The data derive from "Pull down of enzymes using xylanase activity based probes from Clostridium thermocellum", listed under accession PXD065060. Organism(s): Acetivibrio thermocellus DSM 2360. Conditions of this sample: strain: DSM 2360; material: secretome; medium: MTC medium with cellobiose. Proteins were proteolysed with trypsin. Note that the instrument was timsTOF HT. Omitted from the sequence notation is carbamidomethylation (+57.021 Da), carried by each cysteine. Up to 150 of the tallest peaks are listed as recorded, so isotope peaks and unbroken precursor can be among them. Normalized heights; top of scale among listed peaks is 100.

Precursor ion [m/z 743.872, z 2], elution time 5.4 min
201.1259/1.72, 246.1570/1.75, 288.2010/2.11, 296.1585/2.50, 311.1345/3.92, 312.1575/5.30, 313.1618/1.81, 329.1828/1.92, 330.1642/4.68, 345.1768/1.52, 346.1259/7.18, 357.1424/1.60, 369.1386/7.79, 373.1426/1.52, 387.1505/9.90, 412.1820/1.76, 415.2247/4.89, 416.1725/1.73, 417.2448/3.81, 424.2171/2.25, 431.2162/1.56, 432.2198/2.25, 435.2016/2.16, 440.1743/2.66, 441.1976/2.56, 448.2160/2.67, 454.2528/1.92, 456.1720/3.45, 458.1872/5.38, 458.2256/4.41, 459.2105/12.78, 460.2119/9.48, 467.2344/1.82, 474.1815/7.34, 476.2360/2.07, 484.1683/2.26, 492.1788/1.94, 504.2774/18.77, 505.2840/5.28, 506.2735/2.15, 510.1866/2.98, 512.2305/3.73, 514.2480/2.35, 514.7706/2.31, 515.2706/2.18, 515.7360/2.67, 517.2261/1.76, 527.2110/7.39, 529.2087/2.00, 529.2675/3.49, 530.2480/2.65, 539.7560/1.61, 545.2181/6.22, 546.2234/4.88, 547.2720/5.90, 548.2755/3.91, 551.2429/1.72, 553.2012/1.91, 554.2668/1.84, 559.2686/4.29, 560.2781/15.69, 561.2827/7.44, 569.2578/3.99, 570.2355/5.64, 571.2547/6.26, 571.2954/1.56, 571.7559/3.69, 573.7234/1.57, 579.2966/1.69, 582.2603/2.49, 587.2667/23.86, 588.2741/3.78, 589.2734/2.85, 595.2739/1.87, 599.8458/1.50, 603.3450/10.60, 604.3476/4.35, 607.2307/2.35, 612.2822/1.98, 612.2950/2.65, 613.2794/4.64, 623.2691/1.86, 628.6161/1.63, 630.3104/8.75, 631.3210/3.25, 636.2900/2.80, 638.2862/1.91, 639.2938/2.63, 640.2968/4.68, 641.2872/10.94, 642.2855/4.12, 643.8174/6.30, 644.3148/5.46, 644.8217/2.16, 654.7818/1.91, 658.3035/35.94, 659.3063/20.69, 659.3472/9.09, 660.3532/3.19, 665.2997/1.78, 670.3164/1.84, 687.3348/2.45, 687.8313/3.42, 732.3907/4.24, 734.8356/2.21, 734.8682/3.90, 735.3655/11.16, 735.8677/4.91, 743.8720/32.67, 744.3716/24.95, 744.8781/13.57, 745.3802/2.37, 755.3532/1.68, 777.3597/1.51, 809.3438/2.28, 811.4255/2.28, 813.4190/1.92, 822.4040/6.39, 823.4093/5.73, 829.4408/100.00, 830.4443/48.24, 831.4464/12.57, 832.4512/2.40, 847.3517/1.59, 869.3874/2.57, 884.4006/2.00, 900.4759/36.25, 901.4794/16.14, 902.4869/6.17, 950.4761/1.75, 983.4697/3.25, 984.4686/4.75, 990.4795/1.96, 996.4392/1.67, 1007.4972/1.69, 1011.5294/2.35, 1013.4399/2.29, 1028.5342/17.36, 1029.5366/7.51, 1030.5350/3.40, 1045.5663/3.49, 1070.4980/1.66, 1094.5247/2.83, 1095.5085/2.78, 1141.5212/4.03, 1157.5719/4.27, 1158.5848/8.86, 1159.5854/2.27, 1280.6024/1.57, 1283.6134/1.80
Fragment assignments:
288.2010 → y2
417.2448 → y3
504.2774 → y4
603.3450 → y5
732.3907 → y6
829.4408 → y7
415.2247 → y7^2+
900.4759 → y8
1028.5342 → y9
514.7706 → y9^2+
1157.5719 → y10
579.2966 → y10^2+
643.8174 → y11^2+
687.3348 → y12^2+
201.1259 → b2
330.1642 → b3
459.2105 → b4
587.2667 → b5
658.3035 → b6
755.3532 → b7
884.4006 → b8
983.4697 → b9
1070.4980 → b10
811.4255 → y7-H2O
312.1575 → b3-H2O
441.1976 → b4-H2O
569.2578 → b5-H2O
570.2355 → b5-NH3
640.2968 → b6-H2O
431.2162 → a4
559.2686 → a5
630.3104 → a6
734.8682 → p-H2O^2+
735.3655 → p-NH3^2+
743.8720 → p^2+
346.1259 → int. SEE
369.1386 → int. EEQ-H2O
387.1505 → int. EEQ
458.1872 → int. EEQA
474.1815 → int. SEEQ
313.1618 → b3-H2O isotope
505.2840 → y4 isotope
515.2706 → y9^2+ isotope
588.2741 → b5 isotope
589.2734 → b5 2nd isotope
604.3476 → y5 isotope
644.3148 → y11^2+ isotope
644.8217 → y11^2+ 2nd isotope
659.3063 → b6 isotope
687.8313 → y12^2+ isotope
735.8677 → p-NH3^2+ isotope
744.3716 → p^2+ isotope
744.8781 → p^2+ 2nd isotope
745.3802 → p^2+ 3rd isotope
830.4443 → y7 isotope
831.4464 → y7 2nd isotope
832.4512 → y7 3rd isotope
901.4794 → y8 isotope
902.4869 → y8 2nd isotope
1029.5366 → y9 isotope
1030.5350 → y9 2nd isotope
Potential peptides:
* LSEEQAPEVSEIR (firm)
Modified residues: none; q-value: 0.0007; Order not fixed by the main ion series: I12-R13